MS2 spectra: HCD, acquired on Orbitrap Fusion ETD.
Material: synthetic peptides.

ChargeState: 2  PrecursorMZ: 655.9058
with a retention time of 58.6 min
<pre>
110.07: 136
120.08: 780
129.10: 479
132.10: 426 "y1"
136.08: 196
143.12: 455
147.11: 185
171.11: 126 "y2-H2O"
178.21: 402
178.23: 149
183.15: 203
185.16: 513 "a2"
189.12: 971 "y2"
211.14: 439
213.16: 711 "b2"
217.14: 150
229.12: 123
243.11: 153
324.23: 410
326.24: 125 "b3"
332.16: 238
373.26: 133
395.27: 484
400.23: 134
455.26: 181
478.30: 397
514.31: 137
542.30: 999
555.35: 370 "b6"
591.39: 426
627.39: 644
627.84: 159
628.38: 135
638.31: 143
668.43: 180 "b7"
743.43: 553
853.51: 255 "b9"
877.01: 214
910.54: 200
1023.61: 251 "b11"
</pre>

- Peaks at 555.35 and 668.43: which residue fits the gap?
  Between the peaks lies a gap of 113.08, matching leucine or isoleucine (L/I), for which the residue mass is 113.08.

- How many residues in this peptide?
  14 residues.

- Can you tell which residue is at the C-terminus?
  Leucine or isoleucine, symbol L/I.

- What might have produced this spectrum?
    VLITGALGQLGVGL	99%

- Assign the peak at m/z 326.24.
  That peak, m/z 326.24, is b3: the first 3 residues (VLI), charge 1+.

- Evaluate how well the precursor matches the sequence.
  Calculated m/z: 655.9057; error: +0.1 ppm.

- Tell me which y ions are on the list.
  y1 and y2.